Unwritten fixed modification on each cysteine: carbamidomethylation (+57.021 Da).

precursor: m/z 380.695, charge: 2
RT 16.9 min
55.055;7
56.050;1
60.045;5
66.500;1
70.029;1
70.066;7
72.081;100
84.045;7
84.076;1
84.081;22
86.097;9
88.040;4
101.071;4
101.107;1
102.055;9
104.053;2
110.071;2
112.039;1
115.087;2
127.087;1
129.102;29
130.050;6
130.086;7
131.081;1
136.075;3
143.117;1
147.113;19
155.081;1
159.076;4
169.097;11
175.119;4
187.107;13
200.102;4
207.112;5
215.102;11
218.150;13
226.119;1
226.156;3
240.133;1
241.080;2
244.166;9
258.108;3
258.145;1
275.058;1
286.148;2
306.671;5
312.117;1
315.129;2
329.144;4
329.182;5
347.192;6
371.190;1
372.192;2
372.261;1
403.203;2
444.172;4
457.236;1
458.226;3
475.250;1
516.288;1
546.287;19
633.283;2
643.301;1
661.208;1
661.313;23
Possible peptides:
1. VDAQEAK [confident, 99%]
Mods: none
Chemical formula: C31H53N9O13
Matched intensity: 74%
Bond coverage: 6 of 6
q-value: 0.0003
Residues whose order the peaks leave open: none
Marked peaks: {"imm V": 72.081, "imm E-H2O": 84.045, "imm K-NH3": 84.081, "imm D": 88.040, "imm Q": 101.071, "imm K": 101.107, "imm E": 102.055, "y1-H2O": 129.102, "y1-NH3": 130.086, "y1": 147.113, "a2": 187.107, "internal AQ": 200.102, "b2": 215.102, "y2": 218.150, "internal QE": 258.108, "a3": 258.145, "internal DAQ": 315.129, "internal AQE": 329.144, "y3-H2O": 329.182, "y3": 347.192, "internal DAQE": 444.172, "y4-H2O": 457.236, "y4-NH3": 458.226, "y4": 475.250, "y5": 546.287, "y6-H2O": 643.301, "y6": 661.313}

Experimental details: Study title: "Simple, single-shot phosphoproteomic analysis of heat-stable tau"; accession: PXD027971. The study covers Macaca mulatta and Rattus norvegicus. Heat-stable (boiled, high salt, beta-mercaptoethanol) brain lysate; DTT or TCEP reduction, iodoacetamide alkylation, trypsin digestion, C18 desalting; total or TiO2-enriched phosphopeptides; nanoAcquity C18 140 min gradient, Q Exactive Plus, top-20 DDA HCD. Recorded for this sample: material: dorsolateral prefrontal cortex; time: 19.5 years of age; age group: aged, low tau phosphorylation; extract: heat-stable fraction, total lysate (unenriched). The proteins had been digested by trypsin.